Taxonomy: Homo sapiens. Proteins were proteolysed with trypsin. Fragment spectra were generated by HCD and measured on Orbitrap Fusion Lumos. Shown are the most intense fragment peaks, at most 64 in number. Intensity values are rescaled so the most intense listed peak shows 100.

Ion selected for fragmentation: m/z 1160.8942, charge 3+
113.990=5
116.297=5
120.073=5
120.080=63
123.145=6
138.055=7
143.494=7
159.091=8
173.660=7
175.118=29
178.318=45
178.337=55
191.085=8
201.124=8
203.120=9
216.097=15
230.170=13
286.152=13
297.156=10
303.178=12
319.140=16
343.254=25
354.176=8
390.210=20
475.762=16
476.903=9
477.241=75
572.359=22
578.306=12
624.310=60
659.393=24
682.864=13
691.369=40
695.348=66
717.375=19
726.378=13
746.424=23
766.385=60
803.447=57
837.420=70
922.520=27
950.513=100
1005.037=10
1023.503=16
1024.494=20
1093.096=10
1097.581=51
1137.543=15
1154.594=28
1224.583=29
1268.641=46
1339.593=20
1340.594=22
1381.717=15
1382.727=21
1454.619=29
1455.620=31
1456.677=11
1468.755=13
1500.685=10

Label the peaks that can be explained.
950.513: b7, 477.241: y4, 837.420: y8, 695.348: y6, 120.080: imm(F), 766.385: y7, 624.310: y5, 803.447: b6, 1097.581: b8, 1268.641: b10, 1455.620: y13 M+1, 1454.619: y13, 175.118: y1, 1224.583: y11, 1154.594: b9, 922.520: a7, 343.254: b1, 659.393: b4, 746.424: b5, 572.359: b3, 1340.594: y12 M+1, 1382.727: b11 M+1, 1339.593: y12, 390.210: y3, 1023.503: y9, 319.140: internal FGN, 216.097: internal QS, 1381.717: b11, 1137.543: y10, 1468.755: b12, 230.170: intact tag, 286.152: y2-NH3, 303.178: y2, 201.124: internal LS, 159.091: imm(W)

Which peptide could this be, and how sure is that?
* [+229.1629]-LTQSSGFFGNLSMVTNLDDSNWAAAFSSQR, probability 99%

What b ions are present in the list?
b1, b3, b4, b5, b6, b7, b8, b9, b10, b11 and b12.

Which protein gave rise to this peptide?
Nuclear pore complex protein Nup107 (NUP107, P57740), residues 89 to 118.

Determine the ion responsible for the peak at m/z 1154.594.
That's b9 at m/z 1154.594, in other words the first 9 residues (LTQSSGFFG), charge 1+.

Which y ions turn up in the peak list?
y1, y2, y3, y4, y5, y6, y7, y8, y9, y10, y11, y12 and y13.